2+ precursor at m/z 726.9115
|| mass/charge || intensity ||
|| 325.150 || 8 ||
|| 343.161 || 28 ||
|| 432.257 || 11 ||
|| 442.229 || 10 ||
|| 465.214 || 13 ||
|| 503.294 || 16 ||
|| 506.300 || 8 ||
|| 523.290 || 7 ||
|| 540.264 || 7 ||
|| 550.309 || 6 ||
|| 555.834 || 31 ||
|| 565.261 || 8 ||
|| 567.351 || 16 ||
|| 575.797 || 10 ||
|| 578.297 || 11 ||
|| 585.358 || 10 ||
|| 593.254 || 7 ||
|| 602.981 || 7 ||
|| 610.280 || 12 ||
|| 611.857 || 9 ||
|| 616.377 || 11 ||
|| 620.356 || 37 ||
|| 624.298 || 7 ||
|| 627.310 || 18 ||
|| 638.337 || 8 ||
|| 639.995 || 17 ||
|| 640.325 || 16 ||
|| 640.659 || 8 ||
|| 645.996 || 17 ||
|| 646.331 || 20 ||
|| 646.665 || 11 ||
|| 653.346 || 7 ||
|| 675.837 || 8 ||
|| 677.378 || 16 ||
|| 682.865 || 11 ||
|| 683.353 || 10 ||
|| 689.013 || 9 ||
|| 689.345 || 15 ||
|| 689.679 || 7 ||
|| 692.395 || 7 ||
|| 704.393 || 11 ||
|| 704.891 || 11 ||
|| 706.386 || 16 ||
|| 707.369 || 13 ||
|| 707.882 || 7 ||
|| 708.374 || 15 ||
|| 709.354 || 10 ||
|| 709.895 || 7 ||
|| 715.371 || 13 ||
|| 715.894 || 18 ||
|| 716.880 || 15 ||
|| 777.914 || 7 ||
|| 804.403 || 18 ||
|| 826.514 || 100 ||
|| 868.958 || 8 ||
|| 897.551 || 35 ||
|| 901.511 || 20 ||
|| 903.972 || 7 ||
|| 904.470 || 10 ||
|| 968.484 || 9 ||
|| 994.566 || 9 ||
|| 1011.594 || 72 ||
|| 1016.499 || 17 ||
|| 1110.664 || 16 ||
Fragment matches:
ion	m/z
y3	432.257
y4	503.294
y5	616.377
y7	826.514
y8	897.551
y9	1011.594
y9++	506.300
y10	1110.664
y10++	555.834
y11++	620.356
y12++	677.378
b3	343.161
b4	442.229
b6	627.310
y9-NH3	994.566
b3-H2O	325.150
b6-NH3	610.280
Candidate peptides:
* VNEVNAPILAKER (confidence 50%)
* VNEVNAPLLAKER (confidence 50%)
Precursor neutral mass: 1451.808 Da

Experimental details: The sample: organism: acid mine drainage microbial community; material: biofilm; time: time point 0; setting: laboratory bioreactor, 40 °C, aerobic. Proteins were proteolysed with trypsin. The measurements used LTQ Orbitrap Velos as the mass spectrometer and CID for fragmentation.